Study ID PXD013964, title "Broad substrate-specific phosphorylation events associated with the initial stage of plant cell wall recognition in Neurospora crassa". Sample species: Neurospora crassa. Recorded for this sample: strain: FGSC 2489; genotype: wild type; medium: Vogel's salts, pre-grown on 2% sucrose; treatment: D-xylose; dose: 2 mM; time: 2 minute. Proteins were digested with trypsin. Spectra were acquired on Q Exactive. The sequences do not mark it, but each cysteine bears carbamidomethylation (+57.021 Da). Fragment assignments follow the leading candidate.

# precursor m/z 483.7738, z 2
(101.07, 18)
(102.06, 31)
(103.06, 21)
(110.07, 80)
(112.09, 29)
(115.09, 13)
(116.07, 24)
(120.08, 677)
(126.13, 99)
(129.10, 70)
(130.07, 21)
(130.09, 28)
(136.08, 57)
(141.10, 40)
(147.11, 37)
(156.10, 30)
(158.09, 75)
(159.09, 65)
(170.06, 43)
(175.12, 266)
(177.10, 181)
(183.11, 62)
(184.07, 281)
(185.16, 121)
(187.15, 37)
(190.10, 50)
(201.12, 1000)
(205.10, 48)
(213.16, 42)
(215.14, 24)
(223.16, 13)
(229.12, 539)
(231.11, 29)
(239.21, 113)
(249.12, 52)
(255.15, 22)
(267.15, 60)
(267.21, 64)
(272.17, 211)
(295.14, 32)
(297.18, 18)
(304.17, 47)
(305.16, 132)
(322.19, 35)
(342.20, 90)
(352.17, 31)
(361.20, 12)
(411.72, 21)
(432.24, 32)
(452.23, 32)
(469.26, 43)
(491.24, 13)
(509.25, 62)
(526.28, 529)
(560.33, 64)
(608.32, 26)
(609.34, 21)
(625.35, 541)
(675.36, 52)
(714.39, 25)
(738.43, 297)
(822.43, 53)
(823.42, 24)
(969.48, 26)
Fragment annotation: 112.09 [Imm-R-NH3], 120.08 [Imm-F], 158.09 [y1-NH3], 175.12 [y1], 177.10 [internal GF-CO], 185.16 [internal LV-CO], 201.12 [a2], 205.10 [internal GF], 213.16 [internal LV], 229.12 [b2], 267.15 [internal FF-CO], 295.14 [internal FF], 304.17 [internal VGF], 305.16 [y2-NH3], 322.19 [y2], 342.20 [b3], 352.17 [internal GFF], 452.23 [y3-NH3], 469.26 [y3], 509.25 [y4-NH3], 526.28 [y4], 608.32 [y5-NH3], 625.35 [y5], 738.43 [y6]
Ranked matches:
#1 DLLVGFFR - very high
Precursor error: -0.4 ppm; Organism: Neurospora crassa; Neutral mass: 965.533 Da